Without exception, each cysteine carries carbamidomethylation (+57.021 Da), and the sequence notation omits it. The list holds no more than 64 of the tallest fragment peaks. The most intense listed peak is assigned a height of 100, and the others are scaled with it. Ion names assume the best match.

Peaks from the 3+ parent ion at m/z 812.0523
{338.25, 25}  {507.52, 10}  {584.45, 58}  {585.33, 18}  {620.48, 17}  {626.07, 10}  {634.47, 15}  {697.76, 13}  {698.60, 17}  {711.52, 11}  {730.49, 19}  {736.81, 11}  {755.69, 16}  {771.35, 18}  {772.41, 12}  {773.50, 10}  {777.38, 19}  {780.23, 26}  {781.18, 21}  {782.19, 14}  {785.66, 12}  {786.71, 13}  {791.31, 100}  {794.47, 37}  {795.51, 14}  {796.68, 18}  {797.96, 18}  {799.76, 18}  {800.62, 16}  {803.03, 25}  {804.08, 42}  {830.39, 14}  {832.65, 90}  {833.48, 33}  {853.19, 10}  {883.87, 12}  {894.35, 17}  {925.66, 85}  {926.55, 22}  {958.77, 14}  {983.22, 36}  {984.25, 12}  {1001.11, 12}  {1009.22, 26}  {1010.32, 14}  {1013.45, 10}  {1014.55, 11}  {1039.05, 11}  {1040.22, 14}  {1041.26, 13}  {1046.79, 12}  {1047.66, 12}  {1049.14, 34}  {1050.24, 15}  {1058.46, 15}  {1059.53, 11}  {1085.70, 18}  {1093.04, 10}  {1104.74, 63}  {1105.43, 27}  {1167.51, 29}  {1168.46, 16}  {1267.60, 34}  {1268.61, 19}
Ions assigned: y2+ +YR (338.25) | y5+ +YND (730.49) | y8+ +PSV (1013.45) | y8++ (507.52) | y10+ +PG (1167.51) | y10++ (584.45) | y12++ +RA (697.76) | y13++ +D (755.69) | y14++ +P (804.08) | y15++ +G (832.65) | y17++ +DW (983.22) | y19++ +DQ (1104.74) | b6+ (771.35) | b11+ (1267.60) | b11++ (634.47) | b13++ +PG (711.52) | b16++ +PSV (853.19) | b19++ +YND (1049.14) | b15-H2O++ (794.47) | y16++ or b8+ (925.66) | b6+ isotope (772.41) | y10+ isotope (1168.46) | b11+ isotope (1268.61)
Likeliest peptide: LLDQDWGPDRAPGPSVYNDYR
Assignment confidence: 99%
PTMs: none; Formula: C108H156N30O35; Error: +0.1 ppm; Intensity explained: 49%; Backbone bonds with an ion: 10 of 20; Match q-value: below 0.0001; Neutral mass: 2433.135 Da

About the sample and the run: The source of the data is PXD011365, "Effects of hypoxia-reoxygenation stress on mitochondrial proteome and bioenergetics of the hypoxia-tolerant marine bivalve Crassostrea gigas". Organism: Magallana gigas. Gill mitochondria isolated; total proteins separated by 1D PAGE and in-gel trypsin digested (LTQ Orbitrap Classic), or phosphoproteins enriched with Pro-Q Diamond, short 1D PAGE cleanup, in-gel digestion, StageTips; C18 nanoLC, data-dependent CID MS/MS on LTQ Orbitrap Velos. The sample: material: gill mitochondria; extract: phosphoprotein-enriched mitochondrial proteins. Proteins were subjected to digestion with trypsin. Fragments were measured at unit resolution, so match them within 0.5 m/z.